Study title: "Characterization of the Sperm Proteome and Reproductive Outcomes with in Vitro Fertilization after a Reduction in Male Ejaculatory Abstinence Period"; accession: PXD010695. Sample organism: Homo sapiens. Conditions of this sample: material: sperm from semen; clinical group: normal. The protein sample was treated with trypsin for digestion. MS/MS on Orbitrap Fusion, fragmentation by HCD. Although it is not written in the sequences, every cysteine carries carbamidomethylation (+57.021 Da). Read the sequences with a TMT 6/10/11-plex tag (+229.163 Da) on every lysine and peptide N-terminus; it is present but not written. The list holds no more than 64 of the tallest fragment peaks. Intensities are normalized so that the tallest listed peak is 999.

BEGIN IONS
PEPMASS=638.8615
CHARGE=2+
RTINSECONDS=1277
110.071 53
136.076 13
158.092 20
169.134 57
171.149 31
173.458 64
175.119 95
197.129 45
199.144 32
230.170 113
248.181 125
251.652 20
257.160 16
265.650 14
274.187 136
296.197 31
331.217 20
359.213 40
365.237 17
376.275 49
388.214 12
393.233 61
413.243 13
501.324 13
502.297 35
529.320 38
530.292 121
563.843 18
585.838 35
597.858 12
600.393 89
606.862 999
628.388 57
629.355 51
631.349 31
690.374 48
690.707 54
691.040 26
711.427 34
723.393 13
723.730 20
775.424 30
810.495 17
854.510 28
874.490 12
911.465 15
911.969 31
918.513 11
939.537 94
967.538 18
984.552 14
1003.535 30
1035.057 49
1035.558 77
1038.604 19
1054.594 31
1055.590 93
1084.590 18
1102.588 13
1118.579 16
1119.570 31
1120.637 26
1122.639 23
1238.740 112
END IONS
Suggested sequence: EGLVM[+15.9949]VEVR (very high)
Theoretical neutral mass: 1275.7060 Da
Intensity explained: 56%
Cleavages seen: 7 of 8
From protein: Staphylococcal nuclease domain-containing protein 1 (SND1, Q7KZF4)
Location: 858-866
Species: Homo sapiens
Annotated peaks: [(175.12, "y1"), (274.19, "y2"), (502.30, "y4"), (251.65, "y4++"), (918.51, "y8"), (359.21, "b1"), (529.32, "b3"), (628.39, "b4"), (775.42, "b5"), (874.49, "b6"), (1003.54, "b7"), (1102.59, "b8"), (158.09, "y1-NH3"), (257.16, "y2-NH3"), (854.51, "y8-CH4SO"), (711.43, "b5-CH4SO"), (810.50, "b6-CH4SO"), (939.54, "b7-CH4SO"), (1038.60, "b8-CH4SO"), (1084.59, "b8-H2O"), (331.22, "a1"), (501.32, "a3"), (600.39, "a4"), (606.86, "precursor-CH4SO++"), (230.17, "tag ion")]